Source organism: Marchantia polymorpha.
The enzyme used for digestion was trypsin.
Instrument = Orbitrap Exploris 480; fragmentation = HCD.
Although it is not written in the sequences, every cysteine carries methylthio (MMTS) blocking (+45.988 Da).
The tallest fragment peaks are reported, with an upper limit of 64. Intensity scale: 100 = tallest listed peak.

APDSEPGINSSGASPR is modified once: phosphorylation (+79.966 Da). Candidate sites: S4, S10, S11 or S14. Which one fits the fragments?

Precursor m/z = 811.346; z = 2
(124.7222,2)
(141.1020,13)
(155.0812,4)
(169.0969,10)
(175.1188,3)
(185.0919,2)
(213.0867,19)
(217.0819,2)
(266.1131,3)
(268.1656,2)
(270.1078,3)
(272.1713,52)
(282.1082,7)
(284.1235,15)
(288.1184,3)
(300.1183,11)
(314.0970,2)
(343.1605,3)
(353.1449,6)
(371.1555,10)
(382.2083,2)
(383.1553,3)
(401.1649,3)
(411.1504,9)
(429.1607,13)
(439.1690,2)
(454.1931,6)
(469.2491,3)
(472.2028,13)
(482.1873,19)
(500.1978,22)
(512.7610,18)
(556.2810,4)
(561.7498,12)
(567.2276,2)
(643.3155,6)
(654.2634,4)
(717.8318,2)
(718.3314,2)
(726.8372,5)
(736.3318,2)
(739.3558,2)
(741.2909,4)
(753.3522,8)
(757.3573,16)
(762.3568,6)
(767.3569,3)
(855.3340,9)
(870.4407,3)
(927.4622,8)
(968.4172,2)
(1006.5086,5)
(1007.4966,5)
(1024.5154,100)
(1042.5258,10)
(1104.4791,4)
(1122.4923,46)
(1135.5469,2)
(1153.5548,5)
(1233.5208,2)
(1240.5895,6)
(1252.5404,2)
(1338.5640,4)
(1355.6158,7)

Compatible with y(3) at 439.1690 and y(5) at 567.2276: S14. Not compatible: S11. The evidence from y(3) at 439.1690 and y(5) at 567.2276 fits S14 and not S10. b(5) at 500.1978, y(11) 2+ at 561.7498 and y(11) at 1122.4923: consistent with S14, not with S4. It is on S14, making the peptide APDSEPGINSSGAS[Phospho]PR.

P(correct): 99%
Fragment annotation:
  141.1020 a(2)
  155.0812 internal-PG
  169.0969 b(2)
  175.1188 y(1)
  185.0919 internal-PD-CO
  213.0867 internal-PD
  217.0819 internal-SE
  266.1131 b(3)-H2O
  268.1656 internal-PGI
  272.1713 y(2)
  282.1082 internal-PDS-H2O
  284.1235 b(3)
  300.1183 internal-PDS
  343.1605 a(4)
  353.1449 b(4)-H2O
  371.1555 b(4)
  382.2083 internal-PGIN
  429.1607 internal-PDSE
  439.1690 y(3)
  469.2491 y(5)-H3PO4
  472.2028 a(5)
  482.1873 b(5)-H2O
  500.1978 b(5)
  512.7610 y(11)-H3PO4 2+
  556.2810 y(6)-H3PO4
  561.7498 y(11) 2+
  567.2276 y(5)
  643.3155 y(7)-H3PO4
  726.8372 y(15)-H3PO4 2+
  739.3558 a(8)
  741.2909 y(7)
  757.3573 y(8)-H3PO4
  762.3568 prec-H3PO4 2+
  767.3569 b(8)
  855.3340 y(8)
  870.4407 y(9)-H3PO4
  927.4622 y(10)-H3PO4
  1024.5154 y(11)-H3PO4
  1104.4791 y(11)-H2O
  1122.4923 y(11)
  1153.5548 y(12)-H3PO4
  1233.5208 y(12)-H2O
  1240.5895 y(13)-H3PO4
  1252.5404 b(14)-H3PO4
  1338.5640 y(13)
  1355.6158 y(14)-H3PO4